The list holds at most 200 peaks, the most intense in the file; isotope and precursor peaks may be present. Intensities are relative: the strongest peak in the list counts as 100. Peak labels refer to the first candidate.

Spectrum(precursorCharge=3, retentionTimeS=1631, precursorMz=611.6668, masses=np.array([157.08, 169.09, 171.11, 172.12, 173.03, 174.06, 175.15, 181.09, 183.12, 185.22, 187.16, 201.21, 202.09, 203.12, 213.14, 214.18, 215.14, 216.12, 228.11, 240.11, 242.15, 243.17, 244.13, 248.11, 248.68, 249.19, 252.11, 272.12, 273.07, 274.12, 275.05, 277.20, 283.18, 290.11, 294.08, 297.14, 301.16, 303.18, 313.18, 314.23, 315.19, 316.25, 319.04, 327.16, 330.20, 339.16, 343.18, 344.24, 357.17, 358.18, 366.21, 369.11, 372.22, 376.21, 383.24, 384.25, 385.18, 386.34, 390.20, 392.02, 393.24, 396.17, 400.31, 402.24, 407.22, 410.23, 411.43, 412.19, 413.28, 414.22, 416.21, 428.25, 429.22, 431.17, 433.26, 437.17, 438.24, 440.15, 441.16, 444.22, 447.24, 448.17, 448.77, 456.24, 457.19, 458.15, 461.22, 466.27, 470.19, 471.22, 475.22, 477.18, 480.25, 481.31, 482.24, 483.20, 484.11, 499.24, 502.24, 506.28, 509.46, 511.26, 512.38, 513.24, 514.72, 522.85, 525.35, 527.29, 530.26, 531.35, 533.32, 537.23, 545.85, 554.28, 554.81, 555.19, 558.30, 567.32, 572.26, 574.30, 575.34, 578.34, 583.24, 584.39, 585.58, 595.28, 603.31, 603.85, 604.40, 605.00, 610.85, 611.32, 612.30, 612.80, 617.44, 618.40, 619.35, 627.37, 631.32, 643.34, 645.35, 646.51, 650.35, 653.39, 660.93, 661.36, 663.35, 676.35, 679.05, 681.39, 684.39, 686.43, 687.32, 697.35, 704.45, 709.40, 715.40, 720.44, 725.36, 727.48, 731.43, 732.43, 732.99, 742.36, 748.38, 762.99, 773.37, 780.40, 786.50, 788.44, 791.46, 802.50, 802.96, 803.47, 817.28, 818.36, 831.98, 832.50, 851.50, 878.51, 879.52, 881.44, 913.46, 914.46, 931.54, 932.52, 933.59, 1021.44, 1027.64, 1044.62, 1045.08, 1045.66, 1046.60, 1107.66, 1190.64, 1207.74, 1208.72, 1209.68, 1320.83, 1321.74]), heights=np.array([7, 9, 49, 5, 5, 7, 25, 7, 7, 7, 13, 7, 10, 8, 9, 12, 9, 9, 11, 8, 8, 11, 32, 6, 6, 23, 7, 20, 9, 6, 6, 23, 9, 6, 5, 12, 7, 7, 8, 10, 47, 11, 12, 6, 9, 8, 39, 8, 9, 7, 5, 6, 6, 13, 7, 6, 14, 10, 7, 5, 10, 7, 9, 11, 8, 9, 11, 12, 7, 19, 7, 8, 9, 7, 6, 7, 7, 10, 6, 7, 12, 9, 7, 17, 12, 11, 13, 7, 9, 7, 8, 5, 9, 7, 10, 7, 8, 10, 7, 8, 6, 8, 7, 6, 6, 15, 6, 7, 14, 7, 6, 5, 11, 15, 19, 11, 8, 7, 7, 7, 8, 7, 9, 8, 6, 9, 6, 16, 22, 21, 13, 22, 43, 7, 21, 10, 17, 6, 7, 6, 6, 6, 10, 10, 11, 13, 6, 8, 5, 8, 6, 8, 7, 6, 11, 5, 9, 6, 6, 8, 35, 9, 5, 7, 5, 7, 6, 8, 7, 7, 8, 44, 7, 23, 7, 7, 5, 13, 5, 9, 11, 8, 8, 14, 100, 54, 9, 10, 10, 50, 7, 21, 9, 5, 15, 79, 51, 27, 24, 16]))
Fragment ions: b2 171.11; y1 175.15; a3 214.18; b3 242.15; y2 303.18; y3 402.24; b5 414.22; y9++ 466.27; y10++ 522.85; y11++ 604.40; y6 617.44; y6 13C 618.40; y12++ 661.36; y7 731.43; y7 13C 732.43; y8 802.50; y16++ 831.98; y9 931.54; y9 13C 932.52; y10 1044.62; y11 1207.74; y11 13C 1208.72; y12 1320.83; y12 13C 1321.74
Sequences that fit:
- VAAGDVIYIEANSGAVKR [99%]
Modified residues: none
Mass error: -0.3 ppm
Intensity explained: 29%
Cleavages seen: 13 of 17
Protein: RuvB-like helicase (CHLRE_09g414050v5, A8J4W8)
Protein positions: 185-202
Species: Chlamydomonas reinhardtii
Residues whose order the peaks leave open: V1-A2, G4-D5, S13-A15

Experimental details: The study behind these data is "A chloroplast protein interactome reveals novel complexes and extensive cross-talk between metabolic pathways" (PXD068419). The sample analysed here came from Chlamydomonas reinhardtii. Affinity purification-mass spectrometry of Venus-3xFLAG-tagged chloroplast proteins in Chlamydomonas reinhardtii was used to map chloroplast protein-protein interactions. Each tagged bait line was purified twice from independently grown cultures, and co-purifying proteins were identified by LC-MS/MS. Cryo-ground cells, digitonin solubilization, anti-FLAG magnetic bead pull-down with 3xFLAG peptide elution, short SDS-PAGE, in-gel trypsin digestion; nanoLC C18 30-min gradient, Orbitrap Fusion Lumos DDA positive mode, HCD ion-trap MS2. Sample details: material: cells; genotype: expressing Venus-3xFLAG-tagged chloroplast protein; treatment: anti-FLAG affinity purification; medium: TP medium, air bubbling, 150 umol photons m-2 s-1 light; extract: FLAG pull-down eluate, in-gel tryptic digest. Protein cleavage by trypsin. What were the spectra measured on? Orbitrap Fusion Lumos. Fragments were measured at unit resolution, so match them within 0.5 m/z.